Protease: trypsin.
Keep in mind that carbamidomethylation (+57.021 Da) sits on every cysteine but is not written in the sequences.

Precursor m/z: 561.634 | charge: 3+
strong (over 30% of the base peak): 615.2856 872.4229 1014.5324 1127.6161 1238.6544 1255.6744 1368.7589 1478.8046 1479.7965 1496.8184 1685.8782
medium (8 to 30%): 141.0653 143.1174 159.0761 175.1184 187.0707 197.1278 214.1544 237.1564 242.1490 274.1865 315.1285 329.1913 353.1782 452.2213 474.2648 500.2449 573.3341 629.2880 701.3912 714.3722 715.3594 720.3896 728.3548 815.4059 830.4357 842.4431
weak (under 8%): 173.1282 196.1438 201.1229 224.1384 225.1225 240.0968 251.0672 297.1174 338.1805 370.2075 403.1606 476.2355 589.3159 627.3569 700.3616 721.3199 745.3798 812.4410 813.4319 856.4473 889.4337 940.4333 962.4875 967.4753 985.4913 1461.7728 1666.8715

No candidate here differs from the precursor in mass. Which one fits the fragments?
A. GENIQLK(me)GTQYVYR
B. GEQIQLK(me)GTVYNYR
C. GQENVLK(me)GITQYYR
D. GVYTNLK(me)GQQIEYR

Select B (GEQIQLK(me)GTVYNYR). Ion matches (b and y): 5 for A, 14 for B, 5 for C and 3 for D.

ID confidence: probable
Peak assignments: 1368.76 y11 | 1479.80 y12-NH3 | 1496.82 y12 | 1255.67 y10 | 872.42 y7 | 1238.65 y10-NH3 | 1014.53 y8 | 1127.62 y9 | 615.29 y4 | 1478.80 y12-H2O | 159.08 a2 | 187.07 b2 | 452.22 y3 | 315.13 b3 | 175.12 y1 | 242.15 int. QI | 815.41 y6 | 214.15 int. QI-CO | 338.18 y2 | 173.13 int. TV-CO | 201.12 int. TV | 813.43 y13(2+) | 297.12 b3-H2O | 370.21 int. QIQ